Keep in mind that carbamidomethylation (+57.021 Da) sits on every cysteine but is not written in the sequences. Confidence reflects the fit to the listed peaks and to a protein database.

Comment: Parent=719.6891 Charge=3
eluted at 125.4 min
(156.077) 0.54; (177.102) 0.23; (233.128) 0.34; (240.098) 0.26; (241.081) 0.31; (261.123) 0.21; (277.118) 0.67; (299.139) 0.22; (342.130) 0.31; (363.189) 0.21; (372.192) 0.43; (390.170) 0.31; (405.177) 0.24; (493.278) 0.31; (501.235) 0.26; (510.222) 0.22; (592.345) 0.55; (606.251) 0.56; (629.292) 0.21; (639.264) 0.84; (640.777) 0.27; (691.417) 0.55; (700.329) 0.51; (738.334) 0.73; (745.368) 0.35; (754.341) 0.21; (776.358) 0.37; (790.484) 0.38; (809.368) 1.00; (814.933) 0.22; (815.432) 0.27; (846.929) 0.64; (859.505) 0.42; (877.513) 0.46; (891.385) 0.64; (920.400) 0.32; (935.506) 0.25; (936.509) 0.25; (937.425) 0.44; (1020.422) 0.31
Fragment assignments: 156.077 [y1], 493.278 [b4], 592.345 [b5], 606.251 [y5], 640.777 [y11^2], 691.417 [b6], 776.358 [y7], 790.484 [b7], 859.505 [b8-H2O], 877.513 [b8], 891.385 [y8], 1020.422 [y9]
Best hit: LEHLVVVSPYEDGLSEYAH
P(correct): 99%
PTMs: none
Molecular formula: C98H145N23O32
Share of listed intensity explained: 34%
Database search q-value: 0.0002
Source protein: NADH dehydrogenase I chain G (nuoG, O66748)
Position in protein: 515-533
Organism: Aquifex aeolicus
Neutral mass: 2156.045 Da
Order taken from the database: L1-L4, P9-Y10, G13-L14, S15-A18

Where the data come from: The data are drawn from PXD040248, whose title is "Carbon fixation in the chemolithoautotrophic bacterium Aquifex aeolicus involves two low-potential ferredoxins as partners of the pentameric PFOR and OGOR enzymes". Sample: Aquifex aeolicus. Sample details: strain: VF5; material: cells; medium: SME mineral medium with thiosulfate under H2/CO2; time: late exponential phase; extract: total protein extract (5% SDS), S-Trap digestion. Proteins were proteolysed with trypsin. Acquired on Q Exactive with HCD.